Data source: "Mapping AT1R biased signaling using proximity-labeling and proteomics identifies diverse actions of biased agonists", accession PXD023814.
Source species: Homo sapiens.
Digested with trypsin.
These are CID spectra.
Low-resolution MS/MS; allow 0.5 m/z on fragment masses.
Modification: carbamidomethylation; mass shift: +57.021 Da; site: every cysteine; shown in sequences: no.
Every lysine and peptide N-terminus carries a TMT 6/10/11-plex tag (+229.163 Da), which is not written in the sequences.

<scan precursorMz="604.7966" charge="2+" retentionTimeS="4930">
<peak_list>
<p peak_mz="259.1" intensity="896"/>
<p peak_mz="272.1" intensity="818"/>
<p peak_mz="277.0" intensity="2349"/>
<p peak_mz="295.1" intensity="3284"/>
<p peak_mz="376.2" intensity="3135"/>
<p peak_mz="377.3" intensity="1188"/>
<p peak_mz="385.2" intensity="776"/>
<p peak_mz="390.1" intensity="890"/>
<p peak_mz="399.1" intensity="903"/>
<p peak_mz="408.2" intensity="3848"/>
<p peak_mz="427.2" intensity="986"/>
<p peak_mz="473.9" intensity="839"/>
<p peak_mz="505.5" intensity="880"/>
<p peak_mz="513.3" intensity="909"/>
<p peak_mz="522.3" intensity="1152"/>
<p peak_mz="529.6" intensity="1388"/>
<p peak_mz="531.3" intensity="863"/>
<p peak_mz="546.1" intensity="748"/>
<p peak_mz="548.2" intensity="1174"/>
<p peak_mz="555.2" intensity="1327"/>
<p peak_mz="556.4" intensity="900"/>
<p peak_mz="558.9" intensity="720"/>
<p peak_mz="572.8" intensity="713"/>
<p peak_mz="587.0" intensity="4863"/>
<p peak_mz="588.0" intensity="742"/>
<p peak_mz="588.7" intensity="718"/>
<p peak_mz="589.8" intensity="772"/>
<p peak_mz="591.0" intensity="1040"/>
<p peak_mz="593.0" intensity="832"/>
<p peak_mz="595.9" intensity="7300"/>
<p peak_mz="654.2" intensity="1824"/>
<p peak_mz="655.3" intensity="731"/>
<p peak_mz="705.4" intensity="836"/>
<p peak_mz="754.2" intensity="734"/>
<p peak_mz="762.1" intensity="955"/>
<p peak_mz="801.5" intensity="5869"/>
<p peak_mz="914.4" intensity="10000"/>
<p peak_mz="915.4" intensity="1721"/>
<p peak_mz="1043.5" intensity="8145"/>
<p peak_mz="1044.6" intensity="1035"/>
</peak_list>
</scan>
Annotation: y2 = 295.1, y3 = 408.2, y4 = 555.2, b3 = 654.2, b4 = 801.5, b5 = 914.4, b6 = 1043.5, y2-H2O = 277.0, y3-H2O = 390.1, parent-H2O(2+) = 595.9, b3 isotope = 655.3, b5 isotope = 915.4, b6 isotope = 1044.6
Match: NFYFLEM[Oxidation]
Match confidence: good
Calculated monoisotopic mass: 1207.5786 Da
Cleavages seen: 4 of 6
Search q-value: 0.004
Protein match: Propionyl-CoA carboxylase alpha chain, mitochondrial (PCCA, P05165)
Residues: 344-350
Observed mass: 1207.579 Da
Order not fixed by the main ion series: N1-Y3